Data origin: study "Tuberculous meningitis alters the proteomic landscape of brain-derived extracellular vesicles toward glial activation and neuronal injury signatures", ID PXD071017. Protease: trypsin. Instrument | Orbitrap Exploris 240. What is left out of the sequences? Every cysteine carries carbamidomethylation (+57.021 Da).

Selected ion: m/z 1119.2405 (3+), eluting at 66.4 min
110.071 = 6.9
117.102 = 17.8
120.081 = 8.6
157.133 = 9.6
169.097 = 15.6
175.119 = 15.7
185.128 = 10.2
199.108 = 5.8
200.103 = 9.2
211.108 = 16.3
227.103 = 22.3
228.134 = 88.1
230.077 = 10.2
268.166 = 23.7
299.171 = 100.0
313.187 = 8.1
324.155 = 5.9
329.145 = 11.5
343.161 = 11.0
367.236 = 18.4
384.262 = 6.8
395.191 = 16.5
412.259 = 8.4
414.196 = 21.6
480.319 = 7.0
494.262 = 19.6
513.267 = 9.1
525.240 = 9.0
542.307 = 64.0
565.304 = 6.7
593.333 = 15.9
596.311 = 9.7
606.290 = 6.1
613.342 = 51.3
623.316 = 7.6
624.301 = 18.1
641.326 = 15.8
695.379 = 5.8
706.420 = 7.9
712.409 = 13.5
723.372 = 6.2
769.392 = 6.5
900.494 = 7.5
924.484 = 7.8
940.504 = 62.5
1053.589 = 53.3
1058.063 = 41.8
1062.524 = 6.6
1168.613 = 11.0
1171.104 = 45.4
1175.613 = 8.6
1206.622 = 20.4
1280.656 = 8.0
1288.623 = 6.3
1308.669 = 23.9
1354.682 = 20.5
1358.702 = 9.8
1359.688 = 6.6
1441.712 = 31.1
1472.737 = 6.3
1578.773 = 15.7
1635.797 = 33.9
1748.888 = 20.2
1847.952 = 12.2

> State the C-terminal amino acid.
Arginine [R].

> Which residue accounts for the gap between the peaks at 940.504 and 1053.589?
gap=113.085; residue=leucine or isoleucine (L/I); residue mass=113.084

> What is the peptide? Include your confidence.
VQALNDVGFAPEPAVVLGHSGEDLPMVAPGNVR (very strong)

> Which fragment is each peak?
110.07 (imm. H) | 120.08 (imm. F) | 157.13 (internal AL-CO) | 169.10 (internal AP) | 175.12 (y1) | 185.13 (internal AL) | 199.11 (internal PE-CO) | 200.10 (internal QA) | 211.11 (b2-NH3) | 227.10 (internal PE) | 228.13 (b2) | 230.08 (internal ND) | 268.17 (internal PAV) | 299.17 (b3) | 313.19 (internal QAL) | 324.16 (internal PEP) | 329.15 (internal NDV) | 343.16 (internal LND) | 367.24 (internal PAVV) | 384.26 (a4) | 395.19 (internal APEP) | 412.26 (b4) | 414.20 (internal ALND) | 480.32 (internal PAVVL) | 494.26 (internal PEPAV) | 542.31 (y5) | 593.33 (internal PEPAVV) | 596.31 (y6-NH3) | 613.34 (y6) | 623.32 (b6-H2O) | 624.30 (b6-NH3) | 641.33 (b6) | 695.38 (y7-NH3) | 712.41 (y7) | 723.37 (b7-NH3) | 924.48 (y18^2) | 940.50 (y9) | 1053.59 (y10) | 1058.06 (y21^2) | 1168.61 (y11) | 1171.10 (y23^2) | 1206.62 (y24^2) | 1308.67 (y26^2) | 1354.68 (y13) | 1441.71 (y14) | 1472.74 (y29^2) | 1578.77 (y15) | 1635.80 (y16) | 1748.89 (y17) | 1847.95 (y18)

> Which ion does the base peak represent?
What appears at m/z 299.171 is b3, namely the first 3 residues (VQA), charge 1+.

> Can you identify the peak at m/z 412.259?
The ion b4 accounts for m/z 412.259: the first 4 residues (VQAL), charge 1+.

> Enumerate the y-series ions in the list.
y1, y5, y6, y7, y9, y10, y11, y13, y14, y15, y16, y17, y18, y21, y23, y24, y26 and y29.

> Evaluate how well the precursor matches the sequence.
Using the theoretical m/z of 1119.2416, one obtains an error of -1.0 ppm.